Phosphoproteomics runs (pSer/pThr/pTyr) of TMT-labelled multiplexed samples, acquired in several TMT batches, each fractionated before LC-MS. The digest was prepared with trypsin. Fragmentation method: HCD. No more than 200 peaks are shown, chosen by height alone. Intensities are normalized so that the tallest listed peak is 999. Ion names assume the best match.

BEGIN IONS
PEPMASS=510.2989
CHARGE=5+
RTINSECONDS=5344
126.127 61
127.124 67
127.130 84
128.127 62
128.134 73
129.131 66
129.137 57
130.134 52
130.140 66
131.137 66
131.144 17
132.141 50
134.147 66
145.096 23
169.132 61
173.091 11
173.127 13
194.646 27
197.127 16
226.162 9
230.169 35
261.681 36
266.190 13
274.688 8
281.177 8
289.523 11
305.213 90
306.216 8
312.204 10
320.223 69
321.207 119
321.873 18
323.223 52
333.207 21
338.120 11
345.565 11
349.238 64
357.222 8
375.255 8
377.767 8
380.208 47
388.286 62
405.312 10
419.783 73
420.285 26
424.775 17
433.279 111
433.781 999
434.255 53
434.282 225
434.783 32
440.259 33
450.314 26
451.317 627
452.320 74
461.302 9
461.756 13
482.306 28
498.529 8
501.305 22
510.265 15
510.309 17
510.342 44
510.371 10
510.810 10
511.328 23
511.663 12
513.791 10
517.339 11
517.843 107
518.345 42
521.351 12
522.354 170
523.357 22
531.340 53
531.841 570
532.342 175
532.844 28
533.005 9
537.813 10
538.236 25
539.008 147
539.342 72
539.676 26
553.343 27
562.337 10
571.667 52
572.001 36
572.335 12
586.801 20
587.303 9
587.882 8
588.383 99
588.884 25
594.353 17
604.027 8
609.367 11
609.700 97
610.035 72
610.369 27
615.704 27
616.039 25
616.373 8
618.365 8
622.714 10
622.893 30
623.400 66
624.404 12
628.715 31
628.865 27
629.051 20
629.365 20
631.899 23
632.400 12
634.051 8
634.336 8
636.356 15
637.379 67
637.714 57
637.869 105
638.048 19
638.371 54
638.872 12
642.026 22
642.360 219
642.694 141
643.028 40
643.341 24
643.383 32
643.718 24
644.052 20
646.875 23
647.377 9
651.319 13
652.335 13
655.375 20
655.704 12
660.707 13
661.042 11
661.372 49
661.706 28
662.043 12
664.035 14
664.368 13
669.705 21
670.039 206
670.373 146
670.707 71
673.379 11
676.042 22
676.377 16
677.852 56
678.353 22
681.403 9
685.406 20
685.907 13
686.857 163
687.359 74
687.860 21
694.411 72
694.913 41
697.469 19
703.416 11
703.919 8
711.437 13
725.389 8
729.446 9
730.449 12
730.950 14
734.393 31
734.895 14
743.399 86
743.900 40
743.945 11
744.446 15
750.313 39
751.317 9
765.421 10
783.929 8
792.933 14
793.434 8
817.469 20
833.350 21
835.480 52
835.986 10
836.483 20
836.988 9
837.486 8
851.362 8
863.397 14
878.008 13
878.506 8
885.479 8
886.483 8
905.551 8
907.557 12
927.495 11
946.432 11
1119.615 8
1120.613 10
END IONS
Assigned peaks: 451.317 = y1, 226.162 = y1²⁺, 522.354 = y2, 261.681 = y2²⁺, 623.400 = y3, 312.204 = y3²⁺, 835.480 = y5, 586.801 = y7²⁺, 643.341 = y8²⁺, 686.857 = y9²⁺, 743.399 = y10²⁺, 792.933 = y11²⁺, 434.255 = b1, 433.781 = b2²⁺, 482.306 = b3²⁺, 531.841 = b4²⁺, 588.383 = b5²⁺, 631.899 = b6²⁺, 571.667 = b9³⁺, 642.360 = b11³⁺, 676.042 = b12³⁺, 817.469 = y5-H2O, 537.813 = y7-H3PO4²⁺, 594.353 = y8-H3PO4²⁺, 634.336 = y8-H2O²⁺, 637.869 = y9-H3PO4²⁺, 677.852 = y9-H2O²⁺, 694.411 = y10-H3PO4²⁺, 734.393 = y10-H2O²⁺, 743.945 = y11-H3PO4²⁺, 783.929 = y11-H2O²⁺, 424.775 = b2-H2O²⁺, 622.893 = b6-H2O²⁺, 145.096 = int(TA-CO), 169.132 = int(PV-CO), 173.091 = int(TA), 197.127 = int(PV), 338.120 = int(RT[Phospho]), 357.222 = int(SIR), 538.236 = int(SIRT[Phospho]), 305.213 = intact tag, 126.127 = tag reporter, 127.124 = tag reporter, 127.130 = tag reporter, 128.127 = tag reporter, 128.134 = tag reporter, 129.131 = tag reporter, 129.137 = tag reporter, 130.134 = tag reporter, 130.140 = tag reporter, 131.137 = tag reporter, 131.144 = tag reporter, 132.141 = tag reporter, 134.147 = tag reporter, 306.216 = intact tag iso1, 434.282 = b2²⁺ iso1, 434.783 = b2²⁺ iso2, 452.320 = y1 iso1, 523.357 = y2 iso1, 532.342 = b4²⁺ iso1, 532.844 = b4²⁺ iso2, 572.001 = b9³⁺ iso1, 572.335 = b9³⁺ iso2, 587.303 = y7²⁺ iso1, 588.884 = b5²⁺ iso1, 624.404 = y3 iso1, 632.400 = b6²⁺ iso1, 638.371 = y9-H3PO4²⁺ iso1, 638.872 = y9-H3PO4²⁺ iso2, 642.694 = b11³⁺ iso1, 643.028 = b11³⁺ iso2, 676.377 = b12³⁺ iso1, 678.353 = y9-H2O²⁺ iso1, 687.359 = y9²⁺ iso1, 687.860 = y9²⁺ iso2, 694.913 = y10-H3PO4²⁺ iso1, 734.895 = y10-H2O²⁺ iso1, 743.900 = y10²⁺ iso1, 744.446 = y11-H3PO4²⁺ iso1, 793.434 = y11²⁺ iso1, 836.483 = y5 iso1, 837.486 = y5 iso2
Candidate: [TMTpro]-EK[TMTpro]PVLSIRT[Phospho]PDTAK[TMTpro]
ID confidence: almost certain, 98%
Mods: a TMTpro tag on the N-terminus, a TMTpro tag on K2, phosphorylation on T9 and a TMTpro tag on K14; Formula: C92[13C]21H195N22[15N]6O34P; Calculated mass: 2546.4655 Da; Share of listed intensity explained: 64%; Backbone bonds with an ion: 11 of 13; Order not shown by the fragments: R8-T9, P10-D11